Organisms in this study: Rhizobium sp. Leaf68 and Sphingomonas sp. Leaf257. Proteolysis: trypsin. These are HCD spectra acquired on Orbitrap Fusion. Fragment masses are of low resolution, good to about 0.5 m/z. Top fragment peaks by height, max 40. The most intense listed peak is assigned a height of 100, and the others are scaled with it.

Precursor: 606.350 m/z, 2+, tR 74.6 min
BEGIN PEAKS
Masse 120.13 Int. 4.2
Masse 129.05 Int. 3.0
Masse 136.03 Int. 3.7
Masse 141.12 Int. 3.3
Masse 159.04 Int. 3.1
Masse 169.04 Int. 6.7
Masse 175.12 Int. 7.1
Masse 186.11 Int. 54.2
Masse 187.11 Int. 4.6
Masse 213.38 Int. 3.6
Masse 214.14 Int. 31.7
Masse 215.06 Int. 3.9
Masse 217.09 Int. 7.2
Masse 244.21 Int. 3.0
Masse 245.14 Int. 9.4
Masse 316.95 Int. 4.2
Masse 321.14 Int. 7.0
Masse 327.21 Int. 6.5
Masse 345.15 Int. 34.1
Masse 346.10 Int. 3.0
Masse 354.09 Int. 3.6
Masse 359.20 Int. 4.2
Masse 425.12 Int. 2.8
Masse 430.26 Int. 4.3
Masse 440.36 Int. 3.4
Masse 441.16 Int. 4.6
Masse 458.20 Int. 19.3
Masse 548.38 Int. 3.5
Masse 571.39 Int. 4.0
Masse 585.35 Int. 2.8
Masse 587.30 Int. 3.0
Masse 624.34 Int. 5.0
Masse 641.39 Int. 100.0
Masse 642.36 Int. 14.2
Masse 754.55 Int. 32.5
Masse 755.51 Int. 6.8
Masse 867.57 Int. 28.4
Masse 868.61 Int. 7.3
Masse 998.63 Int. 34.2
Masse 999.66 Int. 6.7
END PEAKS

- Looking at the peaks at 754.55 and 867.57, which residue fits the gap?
  The distance between the peaks is 113.02, which fits the residue mass of leucine or isoleucine (L/I), 113.08.

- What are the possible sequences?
  NVMLIPNAALR
Confidence: 0.99
Alternative assignments: none in contention

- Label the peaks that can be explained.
  175.12 is y1, 186.11 is a2, 214.14 is b2, 321.14 is y6 2+, 327.21 is b3-H2O, 345.15 is b3, 359.20 is y3, 440.36 is b4-H2O, 441.16 is b4-NH3, 458.20 is b4, 571.39 is b5, 624.34 is y6-NH3, 641.39 is y6, 642.36 is y6 M+1, 754.55 is y7, 755.51 is y7 M+1, 867.57 is y8, 868.61 is y8 M+1, 998.63 is y9, 999.66 is y9 M+1

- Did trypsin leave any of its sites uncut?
  No site was missed.